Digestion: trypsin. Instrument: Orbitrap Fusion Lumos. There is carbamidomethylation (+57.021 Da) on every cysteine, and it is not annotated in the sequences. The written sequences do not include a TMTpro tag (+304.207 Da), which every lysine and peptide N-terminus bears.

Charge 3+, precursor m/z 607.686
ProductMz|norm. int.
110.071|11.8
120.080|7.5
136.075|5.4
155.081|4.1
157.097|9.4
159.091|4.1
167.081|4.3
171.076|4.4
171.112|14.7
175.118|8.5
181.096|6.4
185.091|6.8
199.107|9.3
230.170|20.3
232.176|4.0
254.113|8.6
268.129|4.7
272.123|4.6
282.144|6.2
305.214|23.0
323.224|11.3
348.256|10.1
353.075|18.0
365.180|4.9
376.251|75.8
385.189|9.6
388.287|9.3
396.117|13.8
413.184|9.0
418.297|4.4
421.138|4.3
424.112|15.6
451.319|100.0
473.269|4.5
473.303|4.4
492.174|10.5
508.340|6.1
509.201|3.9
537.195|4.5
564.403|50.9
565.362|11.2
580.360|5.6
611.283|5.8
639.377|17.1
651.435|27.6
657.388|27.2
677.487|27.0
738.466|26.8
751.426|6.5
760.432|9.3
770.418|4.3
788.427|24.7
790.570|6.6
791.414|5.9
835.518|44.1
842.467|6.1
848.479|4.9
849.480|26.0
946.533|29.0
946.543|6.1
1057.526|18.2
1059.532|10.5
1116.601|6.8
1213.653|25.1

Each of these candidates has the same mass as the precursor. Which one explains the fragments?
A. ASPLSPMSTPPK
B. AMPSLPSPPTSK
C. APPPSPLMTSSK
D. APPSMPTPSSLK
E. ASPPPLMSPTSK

Chosen: D (APPSMPTPSSLK). b and y ions matched in the spectrum: 2 for A, 2 for B, 3 for C, 9 for D and 3 for E.

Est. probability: 99%
Assigned peaks:
451.319	y1
564.403	y2
651.435	y3
738.466	y4
835.518	y5
376.251	b1
473.303	b2
657.388	b4
788.427	b5
639.377	b4-H2O
770.418	b5-H2O
348.256	a1
760.432	a5
157.097	internal PS-CO
167.081	internal PS-H2O
171.112	internal PT-CO
181.096	internal PT-H2O
185.091	internal PS
199.107	internal PT
254.113	internal PSS-H2O
272.123	internal PSS
282.144	internal PPS
413.184	internal PPSM
611.283	internal PPSMPT
305.214	tag ion